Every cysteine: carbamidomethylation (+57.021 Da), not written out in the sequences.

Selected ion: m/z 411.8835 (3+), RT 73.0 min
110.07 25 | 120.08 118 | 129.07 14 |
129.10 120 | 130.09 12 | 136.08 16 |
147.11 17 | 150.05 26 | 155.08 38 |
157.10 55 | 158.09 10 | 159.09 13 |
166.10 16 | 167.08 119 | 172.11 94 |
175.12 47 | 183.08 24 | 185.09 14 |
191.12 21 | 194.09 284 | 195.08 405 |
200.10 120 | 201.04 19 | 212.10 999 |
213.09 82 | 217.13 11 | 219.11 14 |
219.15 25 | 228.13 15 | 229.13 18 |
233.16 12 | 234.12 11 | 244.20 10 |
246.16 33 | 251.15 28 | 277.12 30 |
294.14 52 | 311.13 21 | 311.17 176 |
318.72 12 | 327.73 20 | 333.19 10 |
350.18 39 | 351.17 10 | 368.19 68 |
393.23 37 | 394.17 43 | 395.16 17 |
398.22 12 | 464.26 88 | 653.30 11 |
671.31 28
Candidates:
1. LHFDTGVAFAR (confidence 0.90)
Elemental formula: C57H84N16O15
Precursor error: -1.2 ppm
Bond coverage: 6 of 10
Measured neutral mass: 1232.629 Da
Residues the ladder does not order: L1-H2, D4-G6, A8-F9
Fragment matches:
imm H: 110.07
imm F: 120.08
y1-17: 158.09
y1: 175.12
y2-17: 229.13
y2: 246.16
b2: 251.15
b3: 398.22
y4: 464.26
b6-18: 653.30
b6: 671.31

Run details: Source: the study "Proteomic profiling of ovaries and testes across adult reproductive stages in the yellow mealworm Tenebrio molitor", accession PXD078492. In terms of species, the sample is from Tenebrio molitor. Sample details: material: ovary; time: 1 days post-eclosion. Digest: trypsin. These are HCD spectra acquired on Q Exactive HF.